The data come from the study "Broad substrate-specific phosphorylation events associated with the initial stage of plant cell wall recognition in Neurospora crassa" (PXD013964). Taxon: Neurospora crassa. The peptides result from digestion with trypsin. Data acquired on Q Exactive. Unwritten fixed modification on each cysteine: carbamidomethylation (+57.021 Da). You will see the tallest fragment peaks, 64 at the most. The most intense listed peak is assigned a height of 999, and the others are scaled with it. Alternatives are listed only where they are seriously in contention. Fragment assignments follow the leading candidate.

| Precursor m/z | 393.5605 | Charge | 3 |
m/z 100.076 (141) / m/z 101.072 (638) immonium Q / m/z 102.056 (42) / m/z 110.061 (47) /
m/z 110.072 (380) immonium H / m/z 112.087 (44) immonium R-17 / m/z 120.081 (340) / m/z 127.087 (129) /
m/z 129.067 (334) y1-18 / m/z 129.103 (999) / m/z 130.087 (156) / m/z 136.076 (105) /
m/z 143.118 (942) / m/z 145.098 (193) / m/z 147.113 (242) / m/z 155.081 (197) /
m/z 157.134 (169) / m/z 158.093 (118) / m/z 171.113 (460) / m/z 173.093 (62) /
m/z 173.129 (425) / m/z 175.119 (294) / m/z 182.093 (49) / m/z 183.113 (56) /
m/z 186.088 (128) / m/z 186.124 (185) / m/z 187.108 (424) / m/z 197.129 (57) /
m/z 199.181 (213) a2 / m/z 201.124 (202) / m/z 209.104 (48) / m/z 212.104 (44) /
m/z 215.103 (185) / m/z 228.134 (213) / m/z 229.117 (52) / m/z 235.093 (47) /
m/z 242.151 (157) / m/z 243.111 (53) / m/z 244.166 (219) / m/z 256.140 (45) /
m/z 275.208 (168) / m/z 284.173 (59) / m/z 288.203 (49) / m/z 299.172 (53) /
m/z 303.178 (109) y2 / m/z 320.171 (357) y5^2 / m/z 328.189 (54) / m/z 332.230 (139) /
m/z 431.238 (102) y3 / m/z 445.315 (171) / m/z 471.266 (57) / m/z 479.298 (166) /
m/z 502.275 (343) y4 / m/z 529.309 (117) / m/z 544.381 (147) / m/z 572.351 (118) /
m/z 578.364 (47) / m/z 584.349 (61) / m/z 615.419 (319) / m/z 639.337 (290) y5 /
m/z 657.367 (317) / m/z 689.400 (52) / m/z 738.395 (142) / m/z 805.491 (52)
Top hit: IIDVVHAQRQ (98%)
PTMs: none
Calculated mass: 1177.6568 Da
Share of listed intensity explained: 23%
Cleavages seen: 4 of 9
Protein match: Acetyl-coenzyme A synthetase (acu-5, P16929)
Protein positions: 658-667